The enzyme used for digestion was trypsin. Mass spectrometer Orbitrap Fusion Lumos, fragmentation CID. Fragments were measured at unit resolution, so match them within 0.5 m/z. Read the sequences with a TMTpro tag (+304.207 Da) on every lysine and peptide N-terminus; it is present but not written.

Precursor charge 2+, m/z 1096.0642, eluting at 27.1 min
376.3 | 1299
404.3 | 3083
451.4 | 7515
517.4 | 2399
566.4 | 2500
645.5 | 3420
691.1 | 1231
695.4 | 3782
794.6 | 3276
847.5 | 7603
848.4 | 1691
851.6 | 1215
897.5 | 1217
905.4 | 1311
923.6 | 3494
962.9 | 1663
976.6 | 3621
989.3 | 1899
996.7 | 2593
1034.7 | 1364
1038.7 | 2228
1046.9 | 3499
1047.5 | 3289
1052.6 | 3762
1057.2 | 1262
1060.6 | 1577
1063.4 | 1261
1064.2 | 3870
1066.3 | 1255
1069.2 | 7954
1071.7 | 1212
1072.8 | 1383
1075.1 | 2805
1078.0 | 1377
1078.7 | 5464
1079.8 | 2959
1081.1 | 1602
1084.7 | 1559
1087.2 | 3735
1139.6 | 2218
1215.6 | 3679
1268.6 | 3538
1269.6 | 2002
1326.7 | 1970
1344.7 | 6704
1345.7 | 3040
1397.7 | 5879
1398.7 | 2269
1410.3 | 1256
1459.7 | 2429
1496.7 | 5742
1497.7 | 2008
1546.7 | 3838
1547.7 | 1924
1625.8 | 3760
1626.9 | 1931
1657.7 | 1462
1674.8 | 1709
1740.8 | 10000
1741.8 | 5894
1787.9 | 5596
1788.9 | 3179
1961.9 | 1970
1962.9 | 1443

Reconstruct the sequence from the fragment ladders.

The precursor ion at m/z 1096.0642 carries charge 2+, so its neutral mass is 2190.114 Da.

y series, read from the C-terminus, starting from water plus a proton (19.018):
y1 451.4: +432.4 = K(+304.21)
y2 566.4: +115.0 = D
y3 695.4: +129.0 = E
y4 794.6: +99.2 = V
y5 923.6: +129.0 = E
y6 1052.6: +129.0 = E
y7 1215.6: +163.0 = Y
y8 1344.7: +129.1 = E
y9 1459.7: +115.0 = D
y10 1546.7: +87.0 = S
y11 1674.8: +128.1 = Q
y12 1787.9: +113.1 = L/I
Delta mass, final y ion to intact peptide (MH+): 403.2 = V with the terminal +304.21

b ladder, starting at 1.007 for a proton, read from the N-terminus:
b1 404.3: +403.3 = V with the terminal +304.21
b2 517.4: +113.1 = L/I
b3 645.5: +128.1 = Q
b5 847.5: +202.0 = a gap (could be A + M, or C + V, or D + S, or T + T, in either order)
b6 976.6: +129.1 = E
b7 1139.6: +163.0 = Y
b8 1268.6: +129.0 = E
b9 1397.7: +129.1 = E
b10 1496.7: +99.0 = V
b11 1625.8: +129.1 = E
b12 1740.8: +115.0 = D
From the last b ion to the whole peptide (MH+, less water): 432.3 = K(+304.21)

The match is the peptide VLQSDEYEEVEDK. Its calculated mass is 2190.119 Da. The steps do not tell L from I, so the letters chosen there are not shown by the ladders.

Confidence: 99%
What each peak is: 451.4 = y1, 566.4 = y2, 695.4 = y3, 794.6 = y4, 923.6 = y5, 1052.6 = y6, 1215.6 = y7, 1344.7 = y8, 1459.7 = y9, 1546.7 = y10, 1674.8 = y11, 1787.9 = y12, 404.3 = b1, 517.4 = b2, 645.5 = b3, 847.5 = b5, 976.6 = b6, 1139.6 = b7, 1268.6 = b8, 1397.7 = b9, 1496.7 = b10, 1625.8 = b11, 1740.8 = b12, 1326.7 = y8-H2O, 1657.7 = y11-NH3, 376.3 = a1, 1087.2 = parent-H2O 2+, 848.4 = b5 M+1, 1269.6 = b8 M+1, 1345.7 = y8 M+1, 1398.7 = b9 M+1, 1497.7 = b10 M+1, 1547.7 = y10 M+1, 1626.9 = b11 M+1, 1741.8 = b12 M+1, 1788.9 = y12 M+1